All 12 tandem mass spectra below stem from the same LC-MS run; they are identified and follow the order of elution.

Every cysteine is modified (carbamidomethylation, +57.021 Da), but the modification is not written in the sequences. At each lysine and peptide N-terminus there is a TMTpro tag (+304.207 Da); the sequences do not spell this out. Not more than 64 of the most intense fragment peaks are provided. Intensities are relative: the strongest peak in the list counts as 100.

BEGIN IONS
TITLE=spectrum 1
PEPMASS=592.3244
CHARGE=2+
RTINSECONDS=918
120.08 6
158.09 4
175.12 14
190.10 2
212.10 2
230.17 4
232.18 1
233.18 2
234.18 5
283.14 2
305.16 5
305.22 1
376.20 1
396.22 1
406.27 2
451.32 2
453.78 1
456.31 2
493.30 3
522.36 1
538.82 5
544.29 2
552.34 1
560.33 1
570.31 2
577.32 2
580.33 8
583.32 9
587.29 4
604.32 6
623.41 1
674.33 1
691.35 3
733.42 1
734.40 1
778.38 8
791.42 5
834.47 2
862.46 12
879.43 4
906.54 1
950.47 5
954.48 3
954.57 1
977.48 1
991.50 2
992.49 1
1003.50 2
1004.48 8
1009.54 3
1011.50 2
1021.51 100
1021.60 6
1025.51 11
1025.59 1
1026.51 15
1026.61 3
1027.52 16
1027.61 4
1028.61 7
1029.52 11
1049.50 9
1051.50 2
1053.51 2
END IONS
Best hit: TSSPGGAFR
How sure: 0.99
Other contenders: none
Fragment assignments: 120.08 imm(F), 158.09 y1-NH3, 175.12 y1, 212.10 internal PGG, 283.14 internal PGGA, 305.16 y2-NH3, 305.22 whole tag, 376.20 y3-NH3, 406.27 b1, 493.30 b2, 552.34 a3, 580.33 b3, 583.32 prec-H2O++, 587.29 y6-NH3, 604.32 y6, 674.33 y7-NH3, 691.35 y7, 734.40 b5, 778.38 y8, 791.42 b6, 834.47 a7, 862.46 b7, 1009.54 b8

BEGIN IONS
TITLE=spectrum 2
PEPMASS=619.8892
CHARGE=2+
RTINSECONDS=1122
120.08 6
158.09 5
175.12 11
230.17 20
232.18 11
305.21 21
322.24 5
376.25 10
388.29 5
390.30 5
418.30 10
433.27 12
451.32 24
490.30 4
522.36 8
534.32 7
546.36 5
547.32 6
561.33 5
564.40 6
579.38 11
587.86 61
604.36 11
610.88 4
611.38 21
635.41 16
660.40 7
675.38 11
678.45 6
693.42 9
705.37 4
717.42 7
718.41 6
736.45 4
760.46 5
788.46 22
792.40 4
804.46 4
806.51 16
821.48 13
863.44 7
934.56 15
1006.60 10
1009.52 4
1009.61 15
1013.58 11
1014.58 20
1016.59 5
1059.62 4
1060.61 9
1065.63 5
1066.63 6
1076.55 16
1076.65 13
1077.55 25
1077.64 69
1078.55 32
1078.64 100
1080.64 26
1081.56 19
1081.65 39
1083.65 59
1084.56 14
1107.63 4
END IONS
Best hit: QGAVGAK
How sure: 0.99
Other contenders: none
Fragment assignments: 305.21 whole tag, 433.27 b1, 451.32 y1, 490.30 b2, 522.36 y2, 561.33 b3, 579.38 y3, 610.88 prec-H2O++, 611.38 prec-NH3++, 660.40 b4, 678.45 y4, 717.42 b5, 760.46 a6, 788.46 b6, 806.51 y6

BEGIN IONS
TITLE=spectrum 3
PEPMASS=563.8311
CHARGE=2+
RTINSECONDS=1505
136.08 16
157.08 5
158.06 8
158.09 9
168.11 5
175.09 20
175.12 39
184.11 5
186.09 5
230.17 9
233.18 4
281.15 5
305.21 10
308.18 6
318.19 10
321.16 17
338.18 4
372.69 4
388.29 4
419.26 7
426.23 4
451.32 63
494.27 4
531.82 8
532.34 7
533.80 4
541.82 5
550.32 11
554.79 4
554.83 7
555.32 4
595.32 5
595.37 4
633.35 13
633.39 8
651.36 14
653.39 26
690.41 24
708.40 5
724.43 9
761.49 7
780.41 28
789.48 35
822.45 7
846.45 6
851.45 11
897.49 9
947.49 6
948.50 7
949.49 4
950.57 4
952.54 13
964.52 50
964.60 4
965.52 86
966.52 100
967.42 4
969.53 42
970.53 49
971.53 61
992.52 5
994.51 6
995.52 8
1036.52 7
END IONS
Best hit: NLTGVYR
How sure: 0.99
Other contenders: none
Fragment assignments: 136.08 imm(Y), 158.09 y1-NH3, 175.12 y1, 305.21 whole tag, 321.16 y2-NH3, 338.18 y2, 419.26 b1, 494.27 y4, 532.34 b2, 554.83 prec-H2O++, 555.32 prec-NH3++, 595.32 y5, 633.39 b3, 690.41 b4, 708.40 y6, 761.49 a5, 789.48 b5, 952.54 b6

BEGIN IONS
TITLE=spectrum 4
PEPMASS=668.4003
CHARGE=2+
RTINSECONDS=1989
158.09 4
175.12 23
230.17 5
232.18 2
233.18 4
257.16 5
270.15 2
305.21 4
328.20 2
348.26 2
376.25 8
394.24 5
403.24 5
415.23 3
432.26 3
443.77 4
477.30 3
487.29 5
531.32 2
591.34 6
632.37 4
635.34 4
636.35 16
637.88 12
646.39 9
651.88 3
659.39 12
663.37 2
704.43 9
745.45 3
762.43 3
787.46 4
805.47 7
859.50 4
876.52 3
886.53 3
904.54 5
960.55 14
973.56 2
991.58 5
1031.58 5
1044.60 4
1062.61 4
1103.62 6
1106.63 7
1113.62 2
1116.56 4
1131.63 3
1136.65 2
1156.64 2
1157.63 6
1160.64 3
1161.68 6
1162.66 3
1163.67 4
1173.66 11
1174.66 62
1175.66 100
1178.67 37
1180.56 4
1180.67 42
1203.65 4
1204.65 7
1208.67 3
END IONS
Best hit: ATNLTVSAVR
How sure: 0.99
Other contenders: none
Fragment assignments: 158.09 y1-NH3, 175.12 y1, 257.16 y2-NH3, 305.21 whole tag, 328.20 y3-NH3, 348.26 a1, 376.25 b1, 415.23 y4-NH3, 432.26 y4, 477.30 b2, 531.32 y5, 591.34 b3, 632.37 y6, 659.39 prec-H2O++, 704.43 b4, 745.45 y7, 787.46 b5-H2O, 805.47 b5, 859.50 y8, 886.53 b6-H2O, 904.54 b6, 960.55 y9, 973.56 b7-H2O, 991.58 b7, 1044.60 b8-H2O, 1062.61 b8, 1161.68 b9

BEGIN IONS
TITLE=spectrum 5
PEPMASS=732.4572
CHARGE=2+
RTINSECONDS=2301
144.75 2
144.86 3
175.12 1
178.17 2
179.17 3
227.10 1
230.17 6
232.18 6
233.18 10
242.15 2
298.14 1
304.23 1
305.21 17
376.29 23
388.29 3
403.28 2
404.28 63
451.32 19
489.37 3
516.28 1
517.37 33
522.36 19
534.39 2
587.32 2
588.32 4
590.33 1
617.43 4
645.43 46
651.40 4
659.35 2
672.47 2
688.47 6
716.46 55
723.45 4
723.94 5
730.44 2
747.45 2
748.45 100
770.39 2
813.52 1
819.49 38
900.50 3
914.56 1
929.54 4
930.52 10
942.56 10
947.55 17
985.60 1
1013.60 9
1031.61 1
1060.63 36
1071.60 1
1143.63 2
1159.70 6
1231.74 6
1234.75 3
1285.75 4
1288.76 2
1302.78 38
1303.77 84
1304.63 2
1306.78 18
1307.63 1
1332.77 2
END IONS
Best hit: VIQAPEAK
How sure: 0.99
Other contenders: none
Fragment assignments: 227.10 internal PE, 242.15 internal IQ, 298.14 internal APE, 305.21 whole tag, 376.29 a1, 404.28 b1, 451.32 y1, 489.37 a2, 517.37 b2, 522.36 y2, 617.43 a3, 645.43 b3, 651.40 y3, 688.47 a4, 716.46 b4, 723.45 prec-H2O++, 723.94 prec-NH3++, 730.44 y4-H2O, 748.45 y4, 813.52 b5, 819.49 y5, 914.56 a6, 929.54 y6-H2O, 930.52 y6-NH3, 942.56 b6, 947.55 y6, 985.60 a7, 1013.60 b7, 1060.63 y7

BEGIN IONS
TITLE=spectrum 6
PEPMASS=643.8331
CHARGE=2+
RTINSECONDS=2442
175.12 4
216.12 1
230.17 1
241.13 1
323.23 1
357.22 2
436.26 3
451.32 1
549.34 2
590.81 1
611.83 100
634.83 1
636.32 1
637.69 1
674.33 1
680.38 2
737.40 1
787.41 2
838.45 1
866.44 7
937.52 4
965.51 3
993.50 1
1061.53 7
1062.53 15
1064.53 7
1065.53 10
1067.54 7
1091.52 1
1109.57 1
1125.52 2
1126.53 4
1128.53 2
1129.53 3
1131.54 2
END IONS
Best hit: MLMGEVM(ox)R
How sure: 0.90
Other contenders: none
Fragment assignments: 175.12 y1, 357.22 y3-CH4SO, 436.26 b1, 549.34 b2, 611.83 prec-CH4SO++, 634.83 prec-H2O++, 674.33 y6-CH4SO, 680.38 b3, 737.40 b4, 787.41 y7-CH4SO, 838.45 a5, 866.44 b5, 937.52 a6, 965.51 b6

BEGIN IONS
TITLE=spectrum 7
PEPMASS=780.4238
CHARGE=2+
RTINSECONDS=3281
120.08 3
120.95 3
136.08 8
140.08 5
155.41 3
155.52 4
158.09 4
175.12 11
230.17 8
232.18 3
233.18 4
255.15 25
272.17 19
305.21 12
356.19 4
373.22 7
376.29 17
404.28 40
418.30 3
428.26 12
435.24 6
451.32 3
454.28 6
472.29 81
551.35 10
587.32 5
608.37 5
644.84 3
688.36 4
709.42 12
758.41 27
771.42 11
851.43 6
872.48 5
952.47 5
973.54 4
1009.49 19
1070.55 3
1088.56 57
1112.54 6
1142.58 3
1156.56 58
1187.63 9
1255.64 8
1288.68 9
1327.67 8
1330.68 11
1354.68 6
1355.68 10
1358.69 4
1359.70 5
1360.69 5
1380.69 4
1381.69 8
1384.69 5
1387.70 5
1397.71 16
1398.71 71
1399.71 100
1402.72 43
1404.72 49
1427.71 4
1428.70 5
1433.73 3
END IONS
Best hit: VFGTYTDVTPR
How sure: 0.99
Other contenders: none
Fragment assignments: 120.08 imm(F), 136.08 imm(Y), 158.09 y1-NH3, 175.12 y1, 255.15 y2-NH3, 272.17 y2, 305.21 whole tag, 356.19 y3-NH3, 373.22 y3, 376.29 a1, 404.28 b1, 454.28 y4-H2O, 472.29 y4, 551.35 b2, 587.32 y5, 608.37 b3, 688.36 y6, 709.42 b4, 771.42 prec-H2O++, 851.43 y7, 872.48 b5, 952.47 y8, 973.54 b6, 1009.49 y9, 1070.55 b7-H2O, 1088.56 b7, 1156.56 y10, 1187.63 b8, 1288.68 b9

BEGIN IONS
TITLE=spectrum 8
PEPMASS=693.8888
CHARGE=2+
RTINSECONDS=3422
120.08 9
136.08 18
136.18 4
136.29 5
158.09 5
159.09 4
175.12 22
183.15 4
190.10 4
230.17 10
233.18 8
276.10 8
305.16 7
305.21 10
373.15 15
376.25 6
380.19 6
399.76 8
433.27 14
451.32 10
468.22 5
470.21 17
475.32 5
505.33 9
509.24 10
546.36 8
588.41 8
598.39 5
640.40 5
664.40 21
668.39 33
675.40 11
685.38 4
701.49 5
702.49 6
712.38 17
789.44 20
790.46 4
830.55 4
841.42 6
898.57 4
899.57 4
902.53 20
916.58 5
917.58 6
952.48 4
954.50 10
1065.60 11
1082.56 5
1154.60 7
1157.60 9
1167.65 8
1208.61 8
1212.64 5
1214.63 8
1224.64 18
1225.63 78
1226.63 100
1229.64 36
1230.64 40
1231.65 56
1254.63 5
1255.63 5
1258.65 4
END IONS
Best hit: QLENLYFR
How sure: 0.99
Other contenders: none
Fragment assignments: 120.08 imm(F), 136.08 imm(Y), 158.09 y1-NH3, 175.12 y1, 305.16 y2-NH3, 305.21 whole tag, 433.27 b1, 468.22 y3-NH3, 546.36 b2, 675.40 b3, 685.38 prec-NH3++, 712.38 y5, 789.44 b4, 841.42 y6, 902.53 b5, 954.50 y7, 1065.60 b6

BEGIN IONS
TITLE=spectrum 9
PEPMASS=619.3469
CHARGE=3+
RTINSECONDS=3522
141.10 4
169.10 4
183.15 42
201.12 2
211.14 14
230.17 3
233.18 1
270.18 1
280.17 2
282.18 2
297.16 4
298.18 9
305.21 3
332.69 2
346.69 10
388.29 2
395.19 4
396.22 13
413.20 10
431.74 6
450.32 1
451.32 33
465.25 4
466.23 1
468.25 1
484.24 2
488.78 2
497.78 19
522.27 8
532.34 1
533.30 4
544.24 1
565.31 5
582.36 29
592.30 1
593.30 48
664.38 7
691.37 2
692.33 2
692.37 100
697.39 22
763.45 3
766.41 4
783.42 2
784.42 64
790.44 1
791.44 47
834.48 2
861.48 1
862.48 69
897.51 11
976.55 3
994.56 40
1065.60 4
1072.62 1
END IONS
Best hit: CGAVVAPISDMK
How sure: 0.99
Other contenders: none
Fragment assignments: 141.10 internal AP-CO, 169.10 internal AP, 183.15 internal PI-CO, 201.12 internal IS, 211.14 internal PI, 270.18 internal AVV, 280.17 internal PIS-H2O, 282.18 internal API, 298.18 internal PIS, 305.21 whole tag, 413.20 internal PISD, 451.32 y1, 465.25 b1, 488.78 y6-H2O++, 497.78 y6++, 522.27 b2, 533.30 y7++, 544.24 internal PISDM, 565.31 a3, 582.36 y2, 593.30 b3, 664.38 a4, 692.37 b4, 697.39 y3, 763.45 a5, 766.41 y4-H2O, 784.42 y4, 791.44 b5, 834.48 a6, 862.48 b6, 897.51 y5, 976.55 y6-H2O, 994.56 y6, 1065.60 y7, 1072.62 b8

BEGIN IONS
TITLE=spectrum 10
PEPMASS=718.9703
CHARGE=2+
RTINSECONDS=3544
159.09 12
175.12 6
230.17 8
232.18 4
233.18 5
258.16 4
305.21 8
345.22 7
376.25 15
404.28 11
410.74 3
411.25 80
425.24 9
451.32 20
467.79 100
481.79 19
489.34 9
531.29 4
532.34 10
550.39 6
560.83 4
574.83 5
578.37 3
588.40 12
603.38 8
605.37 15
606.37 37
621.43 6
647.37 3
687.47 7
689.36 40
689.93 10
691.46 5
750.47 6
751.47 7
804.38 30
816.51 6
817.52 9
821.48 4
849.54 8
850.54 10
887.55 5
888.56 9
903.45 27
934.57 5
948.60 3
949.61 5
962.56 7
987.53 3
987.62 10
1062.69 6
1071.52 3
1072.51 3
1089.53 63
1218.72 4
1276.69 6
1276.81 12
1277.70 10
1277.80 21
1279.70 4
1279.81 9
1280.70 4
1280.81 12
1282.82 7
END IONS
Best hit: ALVVEAVK
How sure: 0.90
Other contenders: none
Fragment assignments: 305.21 whole tag, 376.25 b1, 451.32 y1, 489.34 b2, 550.39 y2, 588.40 b3, 621.43 y3, 687.47 b4, 750.47 y4, 816.51 b5, 849.54 y5, 887.55 b6, 948.60 y6

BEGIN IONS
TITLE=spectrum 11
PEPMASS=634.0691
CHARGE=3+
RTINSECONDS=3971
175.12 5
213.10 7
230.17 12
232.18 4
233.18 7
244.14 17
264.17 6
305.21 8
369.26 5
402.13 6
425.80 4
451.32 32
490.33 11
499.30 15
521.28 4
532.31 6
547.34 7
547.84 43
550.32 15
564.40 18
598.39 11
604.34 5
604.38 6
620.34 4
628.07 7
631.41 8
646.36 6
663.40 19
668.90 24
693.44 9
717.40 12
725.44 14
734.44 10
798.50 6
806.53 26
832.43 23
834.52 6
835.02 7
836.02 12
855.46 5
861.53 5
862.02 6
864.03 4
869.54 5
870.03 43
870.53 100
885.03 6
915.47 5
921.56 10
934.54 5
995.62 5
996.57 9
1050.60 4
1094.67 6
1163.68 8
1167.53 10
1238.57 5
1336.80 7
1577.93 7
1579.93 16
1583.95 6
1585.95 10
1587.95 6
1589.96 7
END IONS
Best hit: KLEDLELK
How sure: 0.99
Other contenders: none
Fragment assignments: 305.21 whole tag, 369.26 b1++, 425.80 b2++, 451.32 y1, 490.33 b3++, 547.84 b4++, 564.40 y2, 604.38 b5++, 628.07 prec-H2O+++, 668.90 b6++, 693.44 y3, 725.44 b7++, 806.53 y4, 921.56 y5, 1050.60 y6, 1094.67 b4, 1163.68 y7, 1336.80 b6

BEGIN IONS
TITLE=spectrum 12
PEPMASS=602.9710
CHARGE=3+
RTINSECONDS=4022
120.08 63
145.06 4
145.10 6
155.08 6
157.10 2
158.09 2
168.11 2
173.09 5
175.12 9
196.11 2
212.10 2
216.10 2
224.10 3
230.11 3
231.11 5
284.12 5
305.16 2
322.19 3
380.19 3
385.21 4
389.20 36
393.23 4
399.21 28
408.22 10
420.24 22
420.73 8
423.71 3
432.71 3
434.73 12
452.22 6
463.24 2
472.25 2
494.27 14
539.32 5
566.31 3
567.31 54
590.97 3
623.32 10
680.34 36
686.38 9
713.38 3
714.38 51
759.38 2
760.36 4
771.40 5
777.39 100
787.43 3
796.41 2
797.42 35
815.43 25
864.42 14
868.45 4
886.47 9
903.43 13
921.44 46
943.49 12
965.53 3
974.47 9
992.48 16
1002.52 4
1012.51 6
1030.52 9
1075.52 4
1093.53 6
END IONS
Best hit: DFFTAGSPGETAFR
How sure: 0.99
Other contenders: none
Fragment assignments: 120.08 imm(F), 145.06 internal GS, 145.10 internal TA-CO, 155.08 internal PG, 158.09 y1-NH3, 173.09 internal TA, 175.12 y1, 212.10 internal TAG-H2O, 216.10 internal AGS, 230.11 internal TAG, 284.12 internal PGE, 305.16 y2-NH3, 322.19 y2, 380.19 y7-H2O++, 389.20 y7++, 393.23 y3, 420.24 b1, 423.71 y8-H2O++, 432.71 y8++, 452.22 y9-H2O++, 494.27 y4, 539.32 a2, 567.31 b2, 623.32 y5, 680.34 y6, 686.38 a3, 714.38 b3, 759.38 y7-H2O, 760.36 y7-NH3, 777.39 y7, 787.43 a4, 797.42 b4-H2O, 815.43 b4, 864.42 y8, 868.45 b5-H2O, 886.47 b5, 903.43 y9-H2O, 921.44 y9, 943.49 b6, 974.47 y10-H2O, 992.48 y10, 1002.52 a7, 1012.51 b7-H2O, 1030.52 b7, 1075.52 y11-H2O, 1093.53 y11

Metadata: This sample is of Mus musculus origin. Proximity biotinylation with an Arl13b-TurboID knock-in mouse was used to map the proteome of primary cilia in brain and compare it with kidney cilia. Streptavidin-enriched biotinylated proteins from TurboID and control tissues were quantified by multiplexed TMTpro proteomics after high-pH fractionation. Experimental condition: extract: streptavidin-enriched biotinylated proteins; fraction: fraction 7. The protein sample was treated with trypsin for digestion. Dissociation method: HCD.